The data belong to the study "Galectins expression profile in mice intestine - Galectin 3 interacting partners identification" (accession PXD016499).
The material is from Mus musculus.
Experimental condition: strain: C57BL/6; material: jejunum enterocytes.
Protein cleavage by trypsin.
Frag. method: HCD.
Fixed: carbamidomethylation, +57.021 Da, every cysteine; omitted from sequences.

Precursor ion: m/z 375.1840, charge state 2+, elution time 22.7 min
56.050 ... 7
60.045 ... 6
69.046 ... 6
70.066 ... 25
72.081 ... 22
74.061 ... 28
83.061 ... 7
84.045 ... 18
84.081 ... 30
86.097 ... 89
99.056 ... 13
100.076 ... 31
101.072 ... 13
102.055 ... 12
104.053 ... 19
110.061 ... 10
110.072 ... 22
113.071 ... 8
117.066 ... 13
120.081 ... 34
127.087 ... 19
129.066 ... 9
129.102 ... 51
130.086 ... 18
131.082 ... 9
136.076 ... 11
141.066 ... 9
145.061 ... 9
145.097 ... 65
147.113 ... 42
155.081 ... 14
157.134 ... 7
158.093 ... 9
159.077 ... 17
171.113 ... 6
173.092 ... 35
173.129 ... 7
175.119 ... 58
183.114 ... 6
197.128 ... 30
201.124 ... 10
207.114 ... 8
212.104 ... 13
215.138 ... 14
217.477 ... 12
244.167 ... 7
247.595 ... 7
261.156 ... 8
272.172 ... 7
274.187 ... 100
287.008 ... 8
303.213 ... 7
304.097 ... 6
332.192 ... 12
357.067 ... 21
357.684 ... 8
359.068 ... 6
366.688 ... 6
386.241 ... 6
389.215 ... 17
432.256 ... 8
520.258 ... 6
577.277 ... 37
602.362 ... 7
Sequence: ATGMDVR
Confidence: near certain, 98%
Mods: none
Molecular formula: C29H52N10O11S
Calculated mass: 748.3538 Da
Error: -0.4 ppm
Share of listed intensity explained: 36%
Precursor neutral mass: 748.353 Da
Stretches of unproven order: A1-T2
Fragment annotation: y2 = 274.19, a2 = 145.10, y1 = 175.12, y5 = 577.28, b2 = 173.09, T immonium = 74.06, V immonium = 72.08, M immonium = 104.05, y3 = 389.22, b2-H2O = 155.08, b3-H2O = 212.10, y1-NH3 = 158.09, internal GMD = 304.10, y4 = 520.26